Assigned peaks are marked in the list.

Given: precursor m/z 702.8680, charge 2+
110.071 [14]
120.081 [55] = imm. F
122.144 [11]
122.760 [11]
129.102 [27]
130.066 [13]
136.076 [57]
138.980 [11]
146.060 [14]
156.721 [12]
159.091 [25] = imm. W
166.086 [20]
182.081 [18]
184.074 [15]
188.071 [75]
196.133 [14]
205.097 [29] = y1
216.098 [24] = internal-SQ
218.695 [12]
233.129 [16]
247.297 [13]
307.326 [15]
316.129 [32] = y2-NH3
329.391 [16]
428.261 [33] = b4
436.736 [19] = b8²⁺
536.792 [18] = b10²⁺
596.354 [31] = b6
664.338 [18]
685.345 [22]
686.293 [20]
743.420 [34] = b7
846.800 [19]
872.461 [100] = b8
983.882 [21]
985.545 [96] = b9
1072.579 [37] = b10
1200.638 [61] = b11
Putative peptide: RALSPAFELSQW
Assignment confidence: confident
PTMs: none | Theoretical neutral mass: 1403.7197 Da | Share of listed intensity explained: 55% | Bond coverage: 7 of 11 | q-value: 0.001 | Protein's organism: Homo sapiens | Observed mass: 1403.721 Da

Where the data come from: Sampled organism(s): Homo sapiens. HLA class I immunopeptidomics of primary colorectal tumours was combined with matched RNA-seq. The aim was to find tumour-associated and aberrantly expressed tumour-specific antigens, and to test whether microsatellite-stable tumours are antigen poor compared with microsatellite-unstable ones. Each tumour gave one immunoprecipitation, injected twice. The sample: material: primary tumor tissue (colon); clinical group: colorectal adenocarcinoma; extract: HLA class I peptides (W6/32 immunoprecipitation). Protease treatment was omitted before the peptides were measured. For these measurements the instrument was Orbitrap Ascend.